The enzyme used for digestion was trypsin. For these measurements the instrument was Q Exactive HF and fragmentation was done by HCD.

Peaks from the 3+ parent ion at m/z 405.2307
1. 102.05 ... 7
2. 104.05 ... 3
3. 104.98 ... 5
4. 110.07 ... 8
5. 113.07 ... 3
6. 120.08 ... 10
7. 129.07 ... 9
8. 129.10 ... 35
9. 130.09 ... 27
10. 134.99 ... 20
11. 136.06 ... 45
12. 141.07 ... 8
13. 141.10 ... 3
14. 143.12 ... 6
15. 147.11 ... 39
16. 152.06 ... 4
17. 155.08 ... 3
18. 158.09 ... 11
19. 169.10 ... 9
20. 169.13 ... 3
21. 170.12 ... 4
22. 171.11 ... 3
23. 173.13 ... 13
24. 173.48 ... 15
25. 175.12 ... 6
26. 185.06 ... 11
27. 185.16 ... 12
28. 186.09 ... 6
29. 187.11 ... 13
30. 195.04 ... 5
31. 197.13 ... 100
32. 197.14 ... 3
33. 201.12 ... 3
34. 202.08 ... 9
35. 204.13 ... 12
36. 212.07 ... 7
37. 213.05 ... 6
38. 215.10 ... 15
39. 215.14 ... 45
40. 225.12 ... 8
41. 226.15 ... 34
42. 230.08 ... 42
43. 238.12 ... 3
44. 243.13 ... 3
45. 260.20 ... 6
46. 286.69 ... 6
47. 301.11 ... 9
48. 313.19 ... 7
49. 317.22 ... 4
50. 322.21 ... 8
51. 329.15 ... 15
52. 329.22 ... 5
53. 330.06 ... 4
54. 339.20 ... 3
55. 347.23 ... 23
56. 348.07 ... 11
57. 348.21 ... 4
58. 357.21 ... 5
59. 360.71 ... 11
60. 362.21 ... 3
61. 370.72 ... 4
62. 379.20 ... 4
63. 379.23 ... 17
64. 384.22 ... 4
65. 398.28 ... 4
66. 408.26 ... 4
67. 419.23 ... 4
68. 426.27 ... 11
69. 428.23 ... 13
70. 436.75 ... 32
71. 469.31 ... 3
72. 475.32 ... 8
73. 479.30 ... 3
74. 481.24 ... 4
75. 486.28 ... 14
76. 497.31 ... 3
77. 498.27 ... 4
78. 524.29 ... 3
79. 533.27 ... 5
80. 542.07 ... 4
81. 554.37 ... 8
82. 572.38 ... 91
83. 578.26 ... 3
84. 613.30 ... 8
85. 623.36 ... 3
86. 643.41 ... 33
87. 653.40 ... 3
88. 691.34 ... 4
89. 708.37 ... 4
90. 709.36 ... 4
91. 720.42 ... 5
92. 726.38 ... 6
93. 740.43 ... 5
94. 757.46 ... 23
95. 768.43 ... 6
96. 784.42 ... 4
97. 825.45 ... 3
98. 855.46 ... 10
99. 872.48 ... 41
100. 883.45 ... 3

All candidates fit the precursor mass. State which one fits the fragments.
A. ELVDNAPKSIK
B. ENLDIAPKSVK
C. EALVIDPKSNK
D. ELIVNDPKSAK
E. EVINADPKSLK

A, that is, ELVDNAPKSIK.

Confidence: 0.99
Ions assigned: 572.38 y_5; 215.14 a_2; 230.08 internal DN; 872.48 y_8; 147.11 y_1; 129.10 y_1-H2O; 226.15 internal PK; 643.41 y_6; 436.75 y_8++; 130.09 y_1-NH3; 347.23 y_3; 757.46 y_7; 379.23 y_7++; 215.10 internal VD; 329.15 internal VDN; 486.28 y_9++; 187.11 internal VD-CO; 428.23 y_8-NH3++; 173.13 internal SI-CO; 158.09 internal NA-CO; 426.27 internal PKSI; 855.46 y_8-NH3; 169.10 internal AP; 301.11 internal DNA; 202.08 internal DN-CO; 322.21 y_6++; 225.12 b_2-H2O; 554.37 y_5-H2O; 475.32 y_4; 313.19 internal PKS; 102.05 a_1; 286.69 y_5++; 260.20 y_2; 186.09 internal NA; 740.43 y_7-NH3; 329.22 y_3-H2O; 370.72 y_7-NH3++; 384.22 internal APKS; 201.12 internal SI; 243.13 b_2; 141.10 internal AP-CO